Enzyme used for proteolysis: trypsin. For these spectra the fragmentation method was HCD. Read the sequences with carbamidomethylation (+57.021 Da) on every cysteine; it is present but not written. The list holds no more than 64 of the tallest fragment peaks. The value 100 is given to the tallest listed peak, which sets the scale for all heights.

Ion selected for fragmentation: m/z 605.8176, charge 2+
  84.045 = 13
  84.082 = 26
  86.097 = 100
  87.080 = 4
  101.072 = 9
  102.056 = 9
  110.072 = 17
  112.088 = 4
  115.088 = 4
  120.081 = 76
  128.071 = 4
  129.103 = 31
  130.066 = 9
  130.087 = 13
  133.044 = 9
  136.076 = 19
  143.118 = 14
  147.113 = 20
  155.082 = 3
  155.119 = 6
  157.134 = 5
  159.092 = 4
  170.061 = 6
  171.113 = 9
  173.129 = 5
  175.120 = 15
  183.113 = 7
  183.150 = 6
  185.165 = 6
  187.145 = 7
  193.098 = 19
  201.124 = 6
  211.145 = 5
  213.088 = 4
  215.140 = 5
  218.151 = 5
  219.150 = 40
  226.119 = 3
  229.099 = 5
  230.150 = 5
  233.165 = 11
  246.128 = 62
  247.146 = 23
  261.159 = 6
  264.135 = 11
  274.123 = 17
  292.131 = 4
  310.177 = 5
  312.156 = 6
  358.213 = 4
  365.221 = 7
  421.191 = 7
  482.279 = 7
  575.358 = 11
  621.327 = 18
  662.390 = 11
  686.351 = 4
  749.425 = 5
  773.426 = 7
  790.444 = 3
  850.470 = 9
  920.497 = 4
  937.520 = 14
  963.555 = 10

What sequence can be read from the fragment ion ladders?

For the precursor at m/z 605.8176 in charge state 2+, the neutral mass is 1209.621 Da.

y ions: C-terminus first, starting mass water plus a proton (19.018):
y1 147.113: +128.095 = K
y2 218.151: +71.038 = A
y3 365.221: +147.070 = F
y5 575.358: +210.137 = a gap consistent with L/I + P
y6 662.390: +87.032 = S
y7 790.444: +128.054 = Q
y8 937.520: +147.076 = F
Gap between the last y ion and the whole peptide (MH+): 273.11 = a gap consistent with C(+57.02) + L/I, or S + W

The b ions, taken from the N-terminus, build up from a proton (1.007):
b2 274.123: +273.116 = a gap consistent with C(+57.02) + L/I, or S + W
b3 421.191: +147.068 = F

That gives [gap 273.116]FQS[gap 210.137]FAK; these steps do not settle the rest.

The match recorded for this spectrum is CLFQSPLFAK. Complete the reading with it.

C[Carbamidomethyl]L accounts for the 273.116 gap (calc. 273.115).
PL accounts for the 210.137 gap (calc. 210.137).
Its calculated mass is 1209.622 Da, and the precursor gives 1209.621.

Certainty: 0.99
Explained peaks:
84.045: Q-NH3 immonium
84.082: K-NH3 immonium
86.097: L/I immonium
101.072: Q immonium
120.081: F immonium
129.103: y1-H2O
130.087: y1-NH3
133.044: a1
147.113: y1
183.150: internal-PL-CO
201.124: y2-NH3
211.145: internal-PL
218.151: y2
233.165: internal-LF-CO
246.128: a2
261.159: internal-LF
274.123: b2
358.213: internal-PLF
365.221: y3
421.191: b3
575.358: y5
662.390: y6
773.426: y7-NH3
790.444: y7
920.497: y8-NH3
937.520: y8